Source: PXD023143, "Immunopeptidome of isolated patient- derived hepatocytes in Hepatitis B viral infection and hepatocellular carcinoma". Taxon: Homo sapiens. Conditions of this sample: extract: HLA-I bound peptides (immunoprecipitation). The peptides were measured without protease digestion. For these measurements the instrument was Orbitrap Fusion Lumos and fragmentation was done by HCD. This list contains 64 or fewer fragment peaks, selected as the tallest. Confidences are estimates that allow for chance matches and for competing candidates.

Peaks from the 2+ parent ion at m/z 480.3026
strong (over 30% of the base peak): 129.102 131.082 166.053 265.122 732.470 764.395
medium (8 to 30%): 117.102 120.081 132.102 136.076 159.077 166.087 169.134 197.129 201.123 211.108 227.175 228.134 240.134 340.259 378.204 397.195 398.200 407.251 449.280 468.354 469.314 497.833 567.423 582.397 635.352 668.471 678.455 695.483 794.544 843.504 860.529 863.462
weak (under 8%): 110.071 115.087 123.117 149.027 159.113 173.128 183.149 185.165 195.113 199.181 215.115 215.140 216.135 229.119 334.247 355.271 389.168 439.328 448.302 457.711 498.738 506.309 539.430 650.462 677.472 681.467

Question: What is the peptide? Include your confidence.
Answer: {"VQKLLLVM[Oxidation]": 0.99}

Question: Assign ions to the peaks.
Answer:
y1: 166.053
y2-CH4SO: 201.123
b2-NH3: 211.108
b2: 228.134
y2: 265.122
internal-LLL: 340.259
internal-KLL: 355.271
y3: 378.204
internal-LLLV: 439.328
precursor-CH4SO 2+: 448.302
internal-KLLL: 468.354
b4: 469.314
b5: 582.397
y6-CH4SO: 668.471
b6-H2O: 677.472
b6-NH3: 678.455
b6: 695.483
y6: 732.470
b7: 794.544
y7-NH3: 843.504
y7: 860.529

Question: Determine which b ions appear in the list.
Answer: b2, b4, b5, b6 and b7.

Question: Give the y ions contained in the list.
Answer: y1, y2, y3, y6 and y7.

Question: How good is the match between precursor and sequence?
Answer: The deviation from the calculated m/z of 480.3015 is +2.2 ppm.

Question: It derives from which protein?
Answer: HMG box-containing protein 1 (HBP1, O60381), residues 14 to 21.